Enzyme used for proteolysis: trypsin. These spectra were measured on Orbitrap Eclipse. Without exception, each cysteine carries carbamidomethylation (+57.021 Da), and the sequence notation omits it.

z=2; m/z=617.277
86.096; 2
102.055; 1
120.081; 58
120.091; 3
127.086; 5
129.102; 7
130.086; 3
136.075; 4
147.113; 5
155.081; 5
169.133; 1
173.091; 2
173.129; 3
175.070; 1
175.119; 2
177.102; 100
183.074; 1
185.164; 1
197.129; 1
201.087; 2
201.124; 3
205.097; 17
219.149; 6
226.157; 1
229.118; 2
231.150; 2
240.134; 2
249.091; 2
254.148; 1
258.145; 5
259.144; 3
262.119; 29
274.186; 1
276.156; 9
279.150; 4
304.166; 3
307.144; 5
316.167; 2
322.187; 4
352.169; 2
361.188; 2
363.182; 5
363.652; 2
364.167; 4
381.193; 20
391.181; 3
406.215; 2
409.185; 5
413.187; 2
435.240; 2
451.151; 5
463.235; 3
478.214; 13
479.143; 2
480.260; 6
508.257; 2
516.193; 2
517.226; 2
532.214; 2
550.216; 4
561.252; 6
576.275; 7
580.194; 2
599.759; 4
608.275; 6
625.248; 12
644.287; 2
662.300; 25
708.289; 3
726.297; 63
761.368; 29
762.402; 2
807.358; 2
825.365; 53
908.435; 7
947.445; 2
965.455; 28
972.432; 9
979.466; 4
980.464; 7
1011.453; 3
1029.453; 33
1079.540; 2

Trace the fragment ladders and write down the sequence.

Precursor: m/z 617.277; charge: 2+; neutral mass: 1232.539 Da.

Reading the y ions from the C-terminus, with water plus a proton (19.018) as the start:
y1 147.113: +128.095 = K
y2 276.156: +129.043 = E
y3 391.181: +115.025 = D
y4 478.214: +87.033 = S
y5 625.248: +147.034 = M(+15.99)
y6 726.297: +101.049 = T
y7 825.365: +99.068 = V
y8 972.432: +147.067 = F
y9 1029.453: +57.021 = G
From the last y ion to the whole peptide (MH+): 204.09 = a gap that may be F + G (this step gives no order)

b series | from N-terminus | start H+ (1.007):
b2 205.097: +204.090 = a gap that may be F + G (this step gives no order)
b3 262.119: +57.022 = G
b4 409.185: +147.066 = F
b5 508.257: +99.072 = V

From these steps alone: (204.090 Da)GFVTM[Oxidation]SDEK.

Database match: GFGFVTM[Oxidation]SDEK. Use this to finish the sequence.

204.090 Da is GF, whose residues add up to 204.090.
Calculated mass 1232.538 Da; observed 1232.539 Da.

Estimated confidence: 99%
Fragment matches:
Imm-E	102.055
Imm-F	120.081
y1-H2O	129.102
y1-NH3	130.086
y1	147.113
VT-CO internal	173.129
a2	177.102
VT internal	201.124
b2	205.097
TM[Oxidation] internal	249.091
y2-H2O	258.145
b3	262.119
y2	276.156
GFV internal	304.166
y6²⁺	363.652
a4	381.193
y3	391.181
b4	409.185
y7²⁺	413.187
TM[Oxidation]SD internal	451.151
y4	478.214
M[Oxidation]SDE internal	479.143
a5	480.260
b5	508.257
y5-CH4SO	561.252
parent-H2O²⁺	608.275
y5	625.248
y6-CH4SO	662.300
y6-H2O	708.289
y6	726.297
y7-CH4SO	761.368
y7-H2O	807.358
y7	825.365
y8-CH4SO	908.435
y9-CH4SO	965.455
y8	972.432
y9-H2O	1011.453
y9	1029.453